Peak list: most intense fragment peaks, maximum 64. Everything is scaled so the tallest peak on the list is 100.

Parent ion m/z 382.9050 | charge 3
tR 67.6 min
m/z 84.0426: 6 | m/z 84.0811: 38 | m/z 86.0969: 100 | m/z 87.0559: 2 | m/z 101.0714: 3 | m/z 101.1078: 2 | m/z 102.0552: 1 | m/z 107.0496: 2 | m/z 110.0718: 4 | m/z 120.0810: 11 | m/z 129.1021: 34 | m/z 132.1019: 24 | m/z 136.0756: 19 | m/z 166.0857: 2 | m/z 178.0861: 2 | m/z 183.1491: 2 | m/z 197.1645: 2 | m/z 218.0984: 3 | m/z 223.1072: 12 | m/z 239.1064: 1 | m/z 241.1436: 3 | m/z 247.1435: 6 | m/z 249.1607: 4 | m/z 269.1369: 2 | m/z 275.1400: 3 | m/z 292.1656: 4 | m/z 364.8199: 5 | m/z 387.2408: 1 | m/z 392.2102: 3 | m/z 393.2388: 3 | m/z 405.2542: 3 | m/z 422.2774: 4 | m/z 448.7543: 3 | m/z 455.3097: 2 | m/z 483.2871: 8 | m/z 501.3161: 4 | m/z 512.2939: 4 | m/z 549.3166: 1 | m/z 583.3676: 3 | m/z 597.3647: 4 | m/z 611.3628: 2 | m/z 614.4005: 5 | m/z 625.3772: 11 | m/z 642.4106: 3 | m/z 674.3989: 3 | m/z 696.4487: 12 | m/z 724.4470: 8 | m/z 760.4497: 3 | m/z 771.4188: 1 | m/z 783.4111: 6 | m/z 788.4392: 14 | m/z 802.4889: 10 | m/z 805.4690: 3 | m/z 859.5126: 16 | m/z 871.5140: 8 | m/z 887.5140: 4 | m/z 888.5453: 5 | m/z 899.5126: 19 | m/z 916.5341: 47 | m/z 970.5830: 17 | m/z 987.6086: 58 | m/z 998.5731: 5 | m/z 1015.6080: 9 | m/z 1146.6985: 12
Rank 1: KYLQLRNVI
Reliability: high
Modifications: none
Formula: C53H91N15O13
Mass error: +1.0 ppm
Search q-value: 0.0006
Protein's organism: Homo sapiens
Neutral mass: 1145.693 Da
Order taken from the database: K1-Y2
Fragment annotation:
mz,ion
86.0969,immonium L/I
987.6086,a8
916.5341,b7
84.0811,immonium K-NH3
132.1019,y1
899.5126,b7-NH3
136.0756,immonium Y
1146.6985,precursor
802.4889,b6
1015.6080,b8
614.4005,y5
998.5731,b8-NH3
888.5453,a7
292.1656,b2
501.3161,y4
512.2939,int. QLRN
275.1400,b2-NH3
405.2542,b3
393.2388,b6-NH3^2
101.0714,immonium Q
101.1078,a1
87.0559,immonium N
387.2408,b3-H2O

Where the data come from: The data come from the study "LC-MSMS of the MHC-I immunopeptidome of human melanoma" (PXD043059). The sample comes from Homo sapiens. Conditions of this sample: extract: MHC class I immunoprecipitated peptides. The peptides were not produced by a protease digestion step. The data come from orbitrap.